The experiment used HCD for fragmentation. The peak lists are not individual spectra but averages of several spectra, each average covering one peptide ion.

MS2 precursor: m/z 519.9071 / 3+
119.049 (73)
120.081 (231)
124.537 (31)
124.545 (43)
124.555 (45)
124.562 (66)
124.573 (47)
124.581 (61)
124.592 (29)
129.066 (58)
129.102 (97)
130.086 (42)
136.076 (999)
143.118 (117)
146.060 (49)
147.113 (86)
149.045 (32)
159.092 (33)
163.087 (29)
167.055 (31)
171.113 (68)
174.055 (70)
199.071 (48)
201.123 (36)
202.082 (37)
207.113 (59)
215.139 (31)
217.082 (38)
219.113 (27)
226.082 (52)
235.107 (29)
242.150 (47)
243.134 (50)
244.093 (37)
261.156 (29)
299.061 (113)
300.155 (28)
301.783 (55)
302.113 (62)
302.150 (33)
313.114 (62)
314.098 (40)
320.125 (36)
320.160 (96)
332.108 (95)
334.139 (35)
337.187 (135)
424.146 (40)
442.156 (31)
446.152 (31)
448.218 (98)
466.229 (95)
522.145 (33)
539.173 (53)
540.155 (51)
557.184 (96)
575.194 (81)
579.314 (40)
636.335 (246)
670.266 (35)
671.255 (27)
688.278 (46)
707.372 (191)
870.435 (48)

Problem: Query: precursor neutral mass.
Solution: 1556.699 Da, where the mass equals 3 times (m/z − 1.00728).

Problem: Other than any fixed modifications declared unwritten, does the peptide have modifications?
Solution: Yes, it is modified: oxidation to kynurenine on W12.

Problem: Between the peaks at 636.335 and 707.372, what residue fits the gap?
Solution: For a gap of 71.037, the match is alanine (A), with residue mass 71.037.

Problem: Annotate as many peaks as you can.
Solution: {"147.113": "y1 +K", "337.187": "y2 +W(+3.99)", "466.229": "y3 +E", "579.314": "y4 +I", "636.335": "y5 +G", "707.372": "y6 +A", "870.435": "y7 +Y", "244.093": "b2 +EN", "575.194": "b5 +SED", "688.278": "b6 +I", "129.102": "y1-H2O", "130.086": "y1-NH3", "320.160": "y2-NH3", "448.218": "y3-H2O", "226.082": "b2-H2O", "313.114": "b3-H2O", "314.098": "b3-NH3", "442.156": "b4-H2O", "557.184": "b5-H2O", "670.266": "b6-H2O", "671.255": "b6-NH3", "129.066": "AG internal", "143.118": "GI-CO internal", "171.113": "GI internal", "199.071": "SE-H2O internal", "202.082": "NS internal", "207.113": "YA-CO internal", "215.139": "IE-CO internal", "217.082": "SE internal", "235.107": "YA internal", "242.150": "AGI internal", "243.134": "IE internal", "300.155": "GIE internal", "302.113": "EW(+3.99)-H2O internal", "320.125": "EW(+3.99) internal", "332.108": "SED internal", "446.152": "NSED internal", "136.076": "immonium Y", "159.092": "immonium W"}

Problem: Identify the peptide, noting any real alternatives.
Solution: ENSEDIYAGIEW(+3.99)K
Estimated confidence: 99%